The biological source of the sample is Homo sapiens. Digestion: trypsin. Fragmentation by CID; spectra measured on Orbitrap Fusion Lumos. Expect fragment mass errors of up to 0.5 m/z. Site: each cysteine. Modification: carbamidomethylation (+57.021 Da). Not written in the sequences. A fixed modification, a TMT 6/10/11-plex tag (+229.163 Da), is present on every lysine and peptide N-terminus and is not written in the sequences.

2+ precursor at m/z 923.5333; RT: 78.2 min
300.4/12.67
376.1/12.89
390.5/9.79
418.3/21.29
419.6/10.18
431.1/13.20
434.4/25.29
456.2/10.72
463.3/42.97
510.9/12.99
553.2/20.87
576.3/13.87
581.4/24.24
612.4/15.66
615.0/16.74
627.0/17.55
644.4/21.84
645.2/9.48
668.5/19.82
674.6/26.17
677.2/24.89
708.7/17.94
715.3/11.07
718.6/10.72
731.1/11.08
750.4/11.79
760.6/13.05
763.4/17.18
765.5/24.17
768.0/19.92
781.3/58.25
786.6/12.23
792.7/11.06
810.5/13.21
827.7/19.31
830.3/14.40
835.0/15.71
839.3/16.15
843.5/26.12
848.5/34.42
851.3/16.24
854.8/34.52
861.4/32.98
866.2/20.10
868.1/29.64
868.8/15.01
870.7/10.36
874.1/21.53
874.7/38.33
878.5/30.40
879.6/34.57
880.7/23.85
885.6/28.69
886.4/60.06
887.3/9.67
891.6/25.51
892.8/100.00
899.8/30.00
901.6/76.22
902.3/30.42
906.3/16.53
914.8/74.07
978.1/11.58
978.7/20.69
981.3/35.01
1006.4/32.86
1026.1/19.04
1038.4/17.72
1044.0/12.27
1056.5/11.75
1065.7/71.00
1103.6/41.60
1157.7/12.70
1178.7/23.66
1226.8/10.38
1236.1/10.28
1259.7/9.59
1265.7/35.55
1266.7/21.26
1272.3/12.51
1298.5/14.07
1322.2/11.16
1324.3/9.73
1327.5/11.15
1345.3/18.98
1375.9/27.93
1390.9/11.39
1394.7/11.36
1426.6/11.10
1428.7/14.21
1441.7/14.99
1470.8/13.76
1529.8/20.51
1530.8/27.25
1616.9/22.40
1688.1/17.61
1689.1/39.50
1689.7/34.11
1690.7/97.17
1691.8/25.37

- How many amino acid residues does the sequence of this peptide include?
  13 residues in total.

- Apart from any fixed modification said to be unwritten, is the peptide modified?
  Modifications to report: none.

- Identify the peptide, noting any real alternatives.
  STYSLSSTLTLSK (confidence 99%)

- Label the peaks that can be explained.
  376.1 y1+, 463.3 y2+, 576.3 y3+, 891.6 y6+, 978.7 y7+, 1065.7 y8+, 1178.7 y9+, 1265.7 y10+, 1428.7 y11+, 1529.8 y12+, 765.5 y12++, 418.3 b2+, 581.4 b3+, 668.5 b4+, 781.3 b5+, 1056.5 b8+, 1470.8 b12+, 763.4 b5-H2O+, 1038.4 b8-H2O+, 553.2 a3+, 914.8 precursor-H2O++, 1266.7 y10+ 13C

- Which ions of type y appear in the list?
  y1, y2, y3, y6, y7, y8, y9, y10, y11 and y12.

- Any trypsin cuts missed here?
  Missed cleavages: none.

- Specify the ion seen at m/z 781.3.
  m/z 781.3: b5+, the first 5 residues (STYSL), charge 1+.

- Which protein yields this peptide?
  Immunoglobulin kappa constant (IGKC, P01834), residues 64 to 76 (other genes whose proteins hold it: 1).